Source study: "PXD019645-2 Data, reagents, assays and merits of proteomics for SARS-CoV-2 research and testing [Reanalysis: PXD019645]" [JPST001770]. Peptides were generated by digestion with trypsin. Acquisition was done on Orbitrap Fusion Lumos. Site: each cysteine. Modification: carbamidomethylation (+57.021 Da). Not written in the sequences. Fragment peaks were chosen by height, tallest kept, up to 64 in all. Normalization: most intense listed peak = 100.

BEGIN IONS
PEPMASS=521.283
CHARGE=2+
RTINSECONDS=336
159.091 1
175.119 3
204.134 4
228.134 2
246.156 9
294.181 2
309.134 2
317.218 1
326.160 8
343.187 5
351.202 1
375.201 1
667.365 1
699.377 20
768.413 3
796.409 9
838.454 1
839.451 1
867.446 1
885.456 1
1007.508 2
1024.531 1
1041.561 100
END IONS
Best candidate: WRPGGIEAR (secure, 99%)
Chemical formula: C46H72N16O12
Calculated mass: 1040.5516 Da
Explained intensity: 92%
Bonds covered: 4 of 8
Peak labels: 1041.561 -> parent, 699.377 -> y7, 796.409 -> b7, 246.156 -> y2, 326.160 -> b2-NH3, 343.187 -> b2, 768.413 -> a7, 175.119 -> y1, 228.134 -> int GGI, 867.446 -> b8, 159.091 -> W immonium, 375.201 -> y3, 839.451 -> a8, 838.454 -> y8-NH3, 667.365 -> b6